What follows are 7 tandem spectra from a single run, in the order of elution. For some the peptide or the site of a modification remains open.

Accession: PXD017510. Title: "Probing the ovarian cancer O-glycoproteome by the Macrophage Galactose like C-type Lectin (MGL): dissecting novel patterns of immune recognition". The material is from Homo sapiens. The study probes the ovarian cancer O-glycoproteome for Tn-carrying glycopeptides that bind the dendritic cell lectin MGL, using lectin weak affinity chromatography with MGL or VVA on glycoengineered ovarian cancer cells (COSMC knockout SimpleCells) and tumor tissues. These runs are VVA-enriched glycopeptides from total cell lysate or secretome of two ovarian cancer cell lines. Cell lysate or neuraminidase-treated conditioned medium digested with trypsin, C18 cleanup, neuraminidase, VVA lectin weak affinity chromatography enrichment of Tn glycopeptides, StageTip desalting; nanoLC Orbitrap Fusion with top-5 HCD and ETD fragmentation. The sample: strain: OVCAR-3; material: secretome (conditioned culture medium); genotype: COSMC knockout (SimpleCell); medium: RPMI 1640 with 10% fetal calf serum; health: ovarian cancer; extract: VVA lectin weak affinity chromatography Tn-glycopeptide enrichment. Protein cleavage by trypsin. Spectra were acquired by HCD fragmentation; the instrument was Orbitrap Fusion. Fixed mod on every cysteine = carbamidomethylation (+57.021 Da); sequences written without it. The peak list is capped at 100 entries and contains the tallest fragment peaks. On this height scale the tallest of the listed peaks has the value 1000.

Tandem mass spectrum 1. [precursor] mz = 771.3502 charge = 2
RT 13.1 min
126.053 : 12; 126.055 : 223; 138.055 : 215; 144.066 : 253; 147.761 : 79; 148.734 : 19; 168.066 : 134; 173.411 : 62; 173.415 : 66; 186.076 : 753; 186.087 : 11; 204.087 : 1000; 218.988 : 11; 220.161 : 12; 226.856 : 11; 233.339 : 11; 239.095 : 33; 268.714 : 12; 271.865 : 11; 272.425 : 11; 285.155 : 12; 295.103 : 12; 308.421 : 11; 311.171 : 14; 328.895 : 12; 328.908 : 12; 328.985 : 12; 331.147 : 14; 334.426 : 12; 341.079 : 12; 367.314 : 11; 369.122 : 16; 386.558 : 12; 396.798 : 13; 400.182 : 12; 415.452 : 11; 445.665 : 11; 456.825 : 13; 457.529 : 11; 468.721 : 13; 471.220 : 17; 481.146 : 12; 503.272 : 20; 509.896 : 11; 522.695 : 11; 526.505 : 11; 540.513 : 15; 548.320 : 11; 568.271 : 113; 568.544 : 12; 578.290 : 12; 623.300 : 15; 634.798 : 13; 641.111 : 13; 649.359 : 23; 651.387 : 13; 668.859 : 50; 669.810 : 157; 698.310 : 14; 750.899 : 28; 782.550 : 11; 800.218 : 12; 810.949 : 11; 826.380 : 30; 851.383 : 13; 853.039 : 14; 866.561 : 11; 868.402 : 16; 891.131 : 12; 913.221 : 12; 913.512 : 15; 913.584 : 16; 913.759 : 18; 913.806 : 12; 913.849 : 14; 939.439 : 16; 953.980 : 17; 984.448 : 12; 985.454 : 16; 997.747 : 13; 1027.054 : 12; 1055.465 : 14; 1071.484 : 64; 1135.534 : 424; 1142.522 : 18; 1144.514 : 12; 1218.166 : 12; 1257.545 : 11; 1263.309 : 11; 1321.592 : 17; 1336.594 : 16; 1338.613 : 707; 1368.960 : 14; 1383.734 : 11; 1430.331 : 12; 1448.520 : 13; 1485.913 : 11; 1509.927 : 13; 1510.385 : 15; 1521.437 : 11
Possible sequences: no confident match

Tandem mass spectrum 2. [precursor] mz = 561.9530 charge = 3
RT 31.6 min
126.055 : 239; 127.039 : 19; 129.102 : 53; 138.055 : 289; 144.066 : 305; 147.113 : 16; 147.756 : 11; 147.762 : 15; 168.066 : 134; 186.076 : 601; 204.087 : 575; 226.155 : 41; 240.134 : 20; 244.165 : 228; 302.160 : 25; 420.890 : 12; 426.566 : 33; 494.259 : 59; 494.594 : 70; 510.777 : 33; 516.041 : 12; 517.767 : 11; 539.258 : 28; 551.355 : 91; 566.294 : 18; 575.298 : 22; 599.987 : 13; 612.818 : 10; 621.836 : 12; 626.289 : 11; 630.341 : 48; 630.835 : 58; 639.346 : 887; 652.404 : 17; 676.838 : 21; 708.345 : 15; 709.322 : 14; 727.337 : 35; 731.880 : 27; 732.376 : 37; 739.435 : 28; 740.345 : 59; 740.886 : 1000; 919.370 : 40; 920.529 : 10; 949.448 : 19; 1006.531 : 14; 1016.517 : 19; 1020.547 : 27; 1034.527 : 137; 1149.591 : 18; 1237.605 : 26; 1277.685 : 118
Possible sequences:
1) KESGHSTPPLPK + O-linked sugar of composition HexNAc2 (+406.159 Da) (site open) - 0.90
Identified fragments:
129.102,y1-H2O
138.055,HexNAc fragment oxonium
144.066,HexNAc fragment oxonium
147.113,y1
168.066,HexNAc-2H2O oxonium
186.076,HexNAc-H2O oxonium
204.087,HexNAc oxonium
226.155,y2-H2O
240.134,b2-H2O
244.165,y2
426.566,Y0+++
494.259,Y1+++
494.594,Y1+++ isotope
510.777,y10++
517.767,b10++
539.258,b5
551.355,y5
566.294,b11++
575.298,y11++
626.289,b6
639.346,Y0++
652.404,y6
709.322,b7-H2O
727.337,b7
739.435,y7
740.886,Y1++
1006.531,a10
1016.517,b10-H2O
1020.547,y10
1034.527,b10
1149.591,y11
1277.685,Y0

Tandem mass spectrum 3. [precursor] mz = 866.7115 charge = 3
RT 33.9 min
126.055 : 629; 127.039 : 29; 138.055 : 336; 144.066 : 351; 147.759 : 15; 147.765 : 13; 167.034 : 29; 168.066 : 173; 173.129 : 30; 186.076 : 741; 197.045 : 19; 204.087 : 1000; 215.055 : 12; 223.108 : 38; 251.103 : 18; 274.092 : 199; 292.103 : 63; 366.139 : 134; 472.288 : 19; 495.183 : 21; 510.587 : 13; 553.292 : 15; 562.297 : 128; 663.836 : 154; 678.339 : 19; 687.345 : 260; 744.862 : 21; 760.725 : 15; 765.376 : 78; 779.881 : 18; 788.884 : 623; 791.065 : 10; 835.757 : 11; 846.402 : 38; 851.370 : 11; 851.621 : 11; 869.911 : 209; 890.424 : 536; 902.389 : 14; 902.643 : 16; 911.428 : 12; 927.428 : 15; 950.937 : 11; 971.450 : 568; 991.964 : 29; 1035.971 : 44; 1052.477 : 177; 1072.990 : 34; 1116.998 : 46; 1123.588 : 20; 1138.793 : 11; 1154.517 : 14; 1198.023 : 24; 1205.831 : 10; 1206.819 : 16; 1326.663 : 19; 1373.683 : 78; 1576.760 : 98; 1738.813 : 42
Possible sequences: unassigned

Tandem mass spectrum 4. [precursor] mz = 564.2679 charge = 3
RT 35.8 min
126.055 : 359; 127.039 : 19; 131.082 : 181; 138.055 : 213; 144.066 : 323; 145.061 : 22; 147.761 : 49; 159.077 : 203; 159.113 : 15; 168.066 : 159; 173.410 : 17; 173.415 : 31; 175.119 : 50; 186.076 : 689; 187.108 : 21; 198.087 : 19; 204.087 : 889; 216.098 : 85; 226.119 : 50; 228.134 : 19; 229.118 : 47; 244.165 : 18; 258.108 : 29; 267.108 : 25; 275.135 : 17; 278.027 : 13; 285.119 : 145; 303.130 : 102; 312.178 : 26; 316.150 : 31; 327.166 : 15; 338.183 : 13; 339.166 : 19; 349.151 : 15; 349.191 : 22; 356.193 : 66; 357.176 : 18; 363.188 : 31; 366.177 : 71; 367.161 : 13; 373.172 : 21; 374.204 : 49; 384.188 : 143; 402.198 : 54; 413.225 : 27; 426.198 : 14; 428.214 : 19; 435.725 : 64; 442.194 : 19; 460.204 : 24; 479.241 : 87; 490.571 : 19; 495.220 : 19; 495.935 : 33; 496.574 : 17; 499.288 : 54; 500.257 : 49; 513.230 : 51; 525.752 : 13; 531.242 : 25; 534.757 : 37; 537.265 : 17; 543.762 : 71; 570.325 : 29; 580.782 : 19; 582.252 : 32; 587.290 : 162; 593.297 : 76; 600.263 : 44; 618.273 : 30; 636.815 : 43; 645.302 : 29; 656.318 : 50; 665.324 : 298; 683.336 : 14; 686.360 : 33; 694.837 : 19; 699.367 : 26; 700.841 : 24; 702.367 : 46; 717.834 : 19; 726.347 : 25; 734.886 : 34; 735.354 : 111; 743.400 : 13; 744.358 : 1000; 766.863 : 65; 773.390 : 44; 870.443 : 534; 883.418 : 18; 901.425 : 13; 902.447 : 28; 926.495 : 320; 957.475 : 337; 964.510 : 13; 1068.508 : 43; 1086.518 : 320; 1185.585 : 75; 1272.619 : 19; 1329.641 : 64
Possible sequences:
1) SAGSVESPSVSSTHR, carrying O-linked sugar of composition HexNAc1 (+203.079 Da) at an undetermined site - 0.90
Identified fragments:
131.082,a2
138.055,HexNAc fragment oxonium
144.066,HexNAc fragment oxonium
145.061,GS internal
159.077,b2
159.113,SV-CO internal
168.066,HexNAc-2H2O oxonium
175.119,y1
186.076,HexNAc-H2O oxonium
187.108,SV internal
198.087,b3-H2O
204.087,HexNAc oxonium
216.098,b3
229.118,VE internal
275.135,a4
285.119,b4-H2O
303.130,b4
312.178,y2
316.150,SVE internal
373.172,GSVE internal
374.204,a5
384.188,b5-H2O
402.198,b5
413.225,y3
435.725,y8++
479.241,y9++
496.574,Y0+++
500.257,y4
513.230,b6-H2O
531.242,b6
534.757,y10-H2O++
543.762,y10++
587.290,y5
593.297,y11++
600.263,b7-H2O
618.273,b7
636.815,y12++
656.318,y13-H2O++
665.324,y13++
686.360,y6
700.841,y14++
744.358,Y0++
773.390,y7
870.443,y8
883.418,b10-H2O
901.425,b10
957.475,y9
1068.508,y10-H2O
1086.518,y10
1185.585,y11
1272.619,y12
1329.641,y13

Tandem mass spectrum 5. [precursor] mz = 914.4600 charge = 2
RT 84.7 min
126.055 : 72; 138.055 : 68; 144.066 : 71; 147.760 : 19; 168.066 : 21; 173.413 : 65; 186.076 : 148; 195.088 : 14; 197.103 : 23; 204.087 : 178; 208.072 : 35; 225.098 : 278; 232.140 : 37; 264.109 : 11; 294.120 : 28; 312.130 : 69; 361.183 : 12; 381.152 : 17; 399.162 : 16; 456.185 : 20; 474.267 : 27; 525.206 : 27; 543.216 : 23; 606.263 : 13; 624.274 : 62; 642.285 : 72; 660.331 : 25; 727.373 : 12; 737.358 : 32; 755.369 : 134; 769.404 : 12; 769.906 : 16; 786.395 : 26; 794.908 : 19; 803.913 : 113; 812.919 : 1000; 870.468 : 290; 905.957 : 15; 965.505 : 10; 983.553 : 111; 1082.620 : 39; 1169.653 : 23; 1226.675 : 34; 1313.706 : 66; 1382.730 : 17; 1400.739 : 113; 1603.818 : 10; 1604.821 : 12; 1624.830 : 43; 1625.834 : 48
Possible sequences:
1) SHSSGSVLPLGELEGR and O-linked sugar of composition HexNAc1 (+203.079 Da), position not fixed by the fragments - 0.90
Identified fragments:
138.055,HexNAc fragment oxonium
144.066,HexNAc fragment oxonium
168.066,HexNAc-2H2O oxonium
186.076,HexNAc-H2O oxonium
197.103,a2
204.087,HexNAc oxonium
225.098,b2
232.140,y2
294.120,b3-H2O
312.130,b3
361.183,y3
381.152,b4-H2O
399.162,b4
456.185,b5
474.267,y4
525.206,b6-H2O
543.216,b6
624.274,b7-H2O
642.285,b7
660.331,y6
727.373,a8
737.358,b8-H2O
755.369,b8
769.404,y15++
769.906,y15++ isotope
812.919,Y0++
870.468,y8
965.505,b10
983.553,y9
1082.620,y10
1169.653,y11
1226.675,y12
1313.706,y13
1382.730,y14-H2O
1400.739,y14
1624.830,Y0
1625.834,Y0 isotope

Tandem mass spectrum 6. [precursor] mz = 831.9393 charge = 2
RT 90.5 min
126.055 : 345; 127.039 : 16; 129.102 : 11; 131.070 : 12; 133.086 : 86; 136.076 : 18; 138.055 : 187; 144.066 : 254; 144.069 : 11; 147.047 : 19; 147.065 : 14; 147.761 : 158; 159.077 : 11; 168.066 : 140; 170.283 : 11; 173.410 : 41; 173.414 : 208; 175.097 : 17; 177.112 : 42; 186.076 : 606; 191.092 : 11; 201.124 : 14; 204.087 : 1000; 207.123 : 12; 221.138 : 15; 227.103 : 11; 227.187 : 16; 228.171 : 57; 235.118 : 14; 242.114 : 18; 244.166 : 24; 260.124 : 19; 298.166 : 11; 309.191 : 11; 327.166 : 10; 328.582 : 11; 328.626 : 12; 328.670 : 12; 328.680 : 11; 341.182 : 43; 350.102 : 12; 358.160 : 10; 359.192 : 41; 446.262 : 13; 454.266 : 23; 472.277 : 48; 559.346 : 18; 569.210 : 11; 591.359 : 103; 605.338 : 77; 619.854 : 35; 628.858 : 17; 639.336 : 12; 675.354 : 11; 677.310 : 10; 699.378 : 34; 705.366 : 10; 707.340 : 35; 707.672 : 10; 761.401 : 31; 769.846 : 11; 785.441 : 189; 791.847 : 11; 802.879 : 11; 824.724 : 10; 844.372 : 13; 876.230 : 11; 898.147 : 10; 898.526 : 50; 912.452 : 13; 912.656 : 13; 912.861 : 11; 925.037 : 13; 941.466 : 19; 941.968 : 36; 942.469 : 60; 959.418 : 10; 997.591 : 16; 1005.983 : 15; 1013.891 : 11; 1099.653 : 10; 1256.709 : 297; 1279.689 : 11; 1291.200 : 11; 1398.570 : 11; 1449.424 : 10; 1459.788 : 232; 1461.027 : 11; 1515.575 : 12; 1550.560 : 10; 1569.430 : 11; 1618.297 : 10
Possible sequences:
1) SATVIPEIEGIK + O-linked sugar of composition HexNAc2 (+406.159 Da) (site open) - 0.90
Identified fragments:
129.102,y1-H2O
138.055,HexNAc fragment oxonium
144.066,HexNAc fragment oxonium
159.077,b2
168.066,HexNAc-2H2O oxonium
186.076,HexNAc-H2O oxonium
201.124,TV internal
204.087,HexNAc oxonium
227.103,PE internal
242.114,b3-H2O
260.124,b3
341.182,b4-H2O
359.192,b4
446.262,y4
454.266,b5-H2O
472.277,b5
559.346,y5
628.858,Y0++
639.336,PEIEGI internal
785.441,y7
898.526,y8
997.591,y9
1256.709,Y0
1459.788,Y1

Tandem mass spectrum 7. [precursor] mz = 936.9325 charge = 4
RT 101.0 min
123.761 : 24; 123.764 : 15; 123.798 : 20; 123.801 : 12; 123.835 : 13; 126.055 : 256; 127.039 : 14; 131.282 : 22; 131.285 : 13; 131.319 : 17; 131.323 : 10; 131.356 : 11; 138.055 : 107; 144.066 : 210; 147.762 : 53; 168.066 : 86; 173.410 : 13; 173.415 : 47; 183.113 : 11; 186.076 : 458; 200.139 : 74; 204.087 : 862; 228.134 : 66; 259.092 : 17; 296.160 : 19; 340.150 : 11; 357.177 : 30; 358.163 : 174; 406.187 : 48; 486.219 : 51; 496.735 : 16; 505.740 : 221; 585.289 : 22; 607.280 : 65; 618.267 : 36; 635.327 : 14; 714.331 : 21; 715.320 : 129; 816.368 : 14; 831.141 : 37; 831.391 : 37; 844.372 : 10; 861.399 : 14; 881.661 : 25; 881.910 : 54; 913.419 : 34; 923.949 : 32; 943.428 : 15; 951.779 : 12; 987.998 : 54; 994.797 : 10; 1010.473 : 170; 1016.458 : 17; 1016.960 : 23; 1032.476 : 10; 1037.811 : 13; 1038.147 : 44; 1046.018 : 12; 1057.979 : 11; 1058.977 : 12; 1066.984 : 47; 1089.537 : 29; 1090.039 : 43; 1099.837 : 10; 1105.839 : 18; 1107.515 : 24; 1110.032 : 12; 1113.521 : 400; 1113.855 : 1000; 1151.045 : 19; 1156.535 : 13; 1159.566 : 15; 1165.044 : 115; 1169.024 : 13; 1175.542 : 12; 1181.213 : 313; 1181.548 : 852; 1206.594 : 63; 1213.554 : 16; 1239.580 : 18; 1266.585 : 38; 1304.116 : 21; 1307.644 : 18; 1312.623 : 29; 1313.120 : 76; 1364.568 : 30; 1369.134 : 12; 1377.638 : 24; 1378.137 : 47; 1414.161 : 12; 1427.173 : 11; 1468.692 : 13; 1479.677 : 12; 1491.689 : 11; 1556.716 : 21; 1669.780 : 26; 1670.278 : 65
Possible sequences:
1) NLEEVEFCVEDKPGTHFTPVPPTPPDACR, carrying O-linked sugar of composition HexNAc2 (+406.159 Da) at an undetermined site - 0.90
Identified fragments:
138.055,HexNAc fragment oxonium
144.066,HexNAc fragment oxonium
168.066,HexNAc-2H2O oxonium
186.076,HexNAc-H2O oxonium
200.139,a2
204.087,HexNAc oxonium
228.134,b2
259.092,EE internal
296.160,PPT internal
340.150,b3-NH3
357.177,b3
358.163,y6++
406.187,y3
486.219,b4
496.735,y9-H2O++
505.740,y9++
585.289,b5
618.267,y5
714.331,b6
715.320,y6
816.368,y7
844.372,b7-NH3
861.399,b7
913.419,y8
923.949,y17++
951.779,y25+++
987.998,y18++
994.797,y26+++
1010.473,y9
1016.458,b17++
1016.960,b17++ isotope
1037.811,y27+++
1038.147,y27+++ isotope
1057.979,b18-H2O++
1066.984,b18++
1110.032,y20++
1113.521,Y0+++
1113.855,Y0+++ isotope
1151.045,y21-NH3++
1156.535,b20-NH3++
1159.566,y21++
1165.044,b20++
1181.213,Y1+++
1181.548,Y1+++ isotope
1206.594,y11
1239.580,y22++
1304.116,b23-NH3++
1307.644,y12
1312.623,b23++
1313.120,y23++
1364.568,b11
1369.134,y24-NH3++
1377.638,y24++
1378.137,y24++ isotope
1427.173,y25++
1491.689,y26++
1669.780,Y0++
1670.278,Y0++ isotope